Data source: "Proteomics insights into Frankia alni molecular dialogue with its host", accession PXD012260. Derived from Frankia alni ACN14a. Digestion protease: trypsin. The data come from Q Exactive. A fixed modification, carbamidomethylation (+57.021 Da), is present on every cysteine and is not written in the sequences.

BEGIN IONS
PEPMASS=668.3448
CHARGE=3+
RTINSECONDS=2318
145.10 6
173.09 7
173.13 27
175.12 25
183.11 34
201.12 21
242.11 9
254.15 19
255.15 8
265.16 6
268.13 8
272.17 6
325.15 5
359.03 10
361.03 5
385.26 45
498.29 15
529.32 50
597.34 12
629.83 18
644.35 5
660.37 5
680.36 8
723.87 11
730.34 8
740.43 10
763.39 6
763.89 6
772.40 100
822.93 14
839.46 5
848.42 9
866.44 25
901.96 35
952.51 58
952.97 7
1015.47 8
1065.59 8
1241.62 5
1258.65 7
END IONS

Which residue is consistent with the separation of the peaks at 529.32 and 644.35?
gap=115.03; residue=aspartate (D); residue mass=115.03

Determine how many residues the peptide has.
It contains 19 residues.

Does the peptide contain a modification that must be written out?
No.

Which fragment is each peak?
* 175.12 = y1 +R
* 529.32 = y4 +PTR
* 265.16 = y4²⁺
* 644.35 = y5 +D
* 1258.65 = y11
* 629.83 = y11²⁺
* 680.36 = y12²⁺ +T
* 723.87 = y13²⁺ +S
* 772.40 = y14²⁺ +P
* 822.93 = y15²⁺ +T
* 866.44 = y16²⁺ +S
* 901.96 = y17²⁺ +A
* 201.12 = b2 +VT
* 1241.62 = y11-NH3
* 763.39 = y14-H2O²⁺
* 763.89 = y14-NH3²⁺
* 183.11 = b2-H2O
* 254.15 = b3-H2O
* 173.13 = a2
* 145.10 = int(TA-CO)
* 173.09 = int(TA)

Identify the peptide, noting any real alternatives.
* VTASTPSTPVAAFEDPTRR: 0.99

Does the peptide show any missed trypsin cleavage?
1: after R18.

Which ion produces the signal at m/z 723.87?
The identity of the m/z 723.87 peak is y13²⁺: the last 13 residues (STPVAAFEDPTRR), charge 2+.

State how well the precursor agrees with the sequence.
+0.3 ppm, based on a calculated m/z of 668.3446.